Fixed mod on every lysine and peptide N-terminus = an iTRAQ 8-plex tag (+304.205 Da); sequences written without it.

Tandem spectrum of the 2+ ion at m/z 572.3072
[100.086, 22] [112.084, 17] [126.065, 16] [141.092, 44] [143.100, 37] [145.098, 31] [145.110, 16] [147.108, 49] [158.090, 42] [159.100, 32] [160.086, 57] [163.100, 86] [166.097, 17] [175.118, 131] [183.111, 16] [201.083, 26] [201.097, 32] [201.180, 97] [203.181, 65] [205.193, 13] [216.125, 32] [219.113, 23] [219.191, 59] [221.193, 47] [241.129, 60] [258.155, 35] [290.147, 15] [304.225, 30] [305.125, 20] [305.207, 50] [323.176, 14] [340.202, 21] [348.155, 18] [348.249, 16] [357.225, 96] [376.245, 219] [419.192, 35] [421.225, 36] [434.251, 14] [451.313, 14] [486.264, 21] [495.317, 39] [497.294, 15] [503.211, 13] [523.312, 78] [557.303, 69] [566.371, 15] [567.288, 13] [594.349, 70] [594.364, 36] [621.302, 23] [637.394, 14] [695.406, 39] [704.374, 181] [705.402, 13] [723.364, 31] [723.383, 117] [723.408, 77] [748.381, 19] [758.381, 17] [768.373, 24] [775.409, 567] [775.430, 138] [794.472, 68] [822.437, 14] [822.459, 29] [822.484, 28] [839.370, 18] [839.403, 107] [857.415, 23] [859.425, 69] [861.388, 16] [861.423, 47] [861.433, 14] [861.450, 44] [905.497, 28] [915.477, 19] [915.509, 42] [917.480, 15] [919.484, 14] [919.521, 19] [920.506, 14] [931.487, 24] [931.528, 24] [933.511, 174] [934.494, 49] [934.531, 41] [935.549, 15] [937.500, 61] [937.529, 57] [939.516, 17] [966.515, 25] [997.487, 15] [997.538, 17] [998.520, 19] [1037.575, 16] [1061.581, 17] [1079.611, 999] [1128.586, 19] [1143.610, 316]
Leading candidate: AFAEVM[+15.9949]R (90%)
Modifications: oxidation on M6
Formula: C43[13C]7H82N13[15N]O14S
Calculated mass: 1142.6061 Da
Error: -5.4 ppm
Backbone bonds with an ion: 6 of 6
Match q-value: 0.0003
Measured neutral mass: 1142.600 Da
Order not fixed by the main ion series: none
Fragment ions:
mz,ion
158.090,y(1)-NH3
175.118,y(1)
258.155,y(2)-CH4SO
305.125,y(2)-NH3
348.249,a(1)
357.225,y(3)-CH4SO
376.245,b(1)
421.225,y(3)
486.264,y(4)-CH4SO
495.317,a(2)
523.312,b(2)
557.303,y(5)-CH4SO
566.371,a(3)
594.349,b(3)
621.302,y(5)
723.408,b(4)
768.373,y(6)
822.459,b(5)
905.497,b(6)-CH4SO
1143.610,precursor

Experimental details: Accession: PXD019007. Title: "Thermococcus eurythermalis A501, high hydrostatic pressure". Source species: Thermococcus eurythermalis. Quantitative proteomics of the hyperthermophilic, piezophilic archaeon Thermococcus eurythermalis A501 under extreme stresses, here high hydrostatic pressure. Cells grown at 40 MPa (at 85°C and 95°C) were compared with the optimal condition (85°C, pH 7, 2.3% NaCl, 10 MPa), using quadruplicate cultures and 8-plex iTRAQ labelling. Experimental condition: strain: A501; material: cells; medium: Thermococcales rich medium; genome: CP008887-CP008888. The sample was digested using trypsin. Instrument of acquisition: TripleTOF 5600.